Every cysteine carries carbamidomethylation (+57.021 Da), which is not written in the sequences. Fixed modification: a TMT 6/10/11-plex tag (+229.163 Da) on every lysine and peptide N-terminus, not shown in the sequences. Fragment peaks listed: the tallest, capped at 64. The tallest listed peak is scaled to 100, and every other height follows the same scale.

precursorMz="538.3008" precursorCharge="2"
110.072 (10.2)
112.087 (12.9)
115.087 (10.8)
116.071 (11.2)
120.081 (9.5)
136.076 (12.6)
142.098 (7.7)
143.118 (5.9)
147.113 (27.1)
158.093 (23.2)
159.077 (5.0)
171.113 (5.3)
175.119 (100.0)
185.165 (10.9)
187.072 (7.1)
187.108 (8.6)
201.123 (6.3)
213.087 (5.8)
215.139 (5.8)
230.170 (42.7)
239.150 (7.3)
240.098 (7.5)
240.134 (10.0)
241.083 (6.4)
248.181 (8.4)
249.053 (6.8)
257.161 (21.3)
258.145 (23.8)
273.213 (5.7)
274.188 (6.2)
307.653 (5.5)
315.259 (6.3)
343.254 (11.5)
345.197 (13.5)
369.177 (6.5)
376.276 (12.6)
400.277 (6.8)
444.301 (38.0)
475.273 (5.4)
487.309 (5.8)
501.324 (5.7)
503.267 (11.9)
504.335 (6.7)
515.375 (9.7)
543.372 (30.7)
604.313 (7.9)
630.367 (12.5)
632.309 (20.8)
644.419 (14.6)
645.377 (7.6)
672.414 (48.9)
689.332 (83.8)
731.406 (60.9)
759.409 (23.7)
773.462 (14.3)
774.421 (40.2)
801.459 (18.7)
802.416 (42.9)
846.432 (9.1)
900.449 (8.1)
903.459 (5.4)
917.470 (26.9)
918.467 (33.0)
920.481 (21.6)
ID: DGTEGLVR, confident, 99%
Modified residues: only the fixed ones
Mass error: -0.2 ppm
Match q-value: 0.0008
Precursor neutral mass: 1074.587 Da
Ion assignments: {"imm(R-NH3)": 112.087, "y1-NH3": 158.093, "y1": 175.119, "cleaved tag": 230.170, "y2-NH3": 257.161, "y2": 274.188, "b1": 345.197, "a3": 475.273, "b3": 503.267, "a4": 604.313, "b4": 632.309, "b5": 689.332, "y7": 731.406, "a6": 774.421, "b6": 802.416}

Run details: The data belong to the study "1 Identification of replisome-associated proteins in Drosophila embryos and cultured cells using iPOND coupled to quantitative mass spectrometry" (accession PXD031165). Source species: Drosophila melanogaster. Experimental condition: extract: iPOND streptavidin pull-down of EdU-labelled nascent chromatin; multiplexed conditions: EdU pulse and thymidine chase replicates. The sample was digested using trypsin. Fragmentation used: HCD.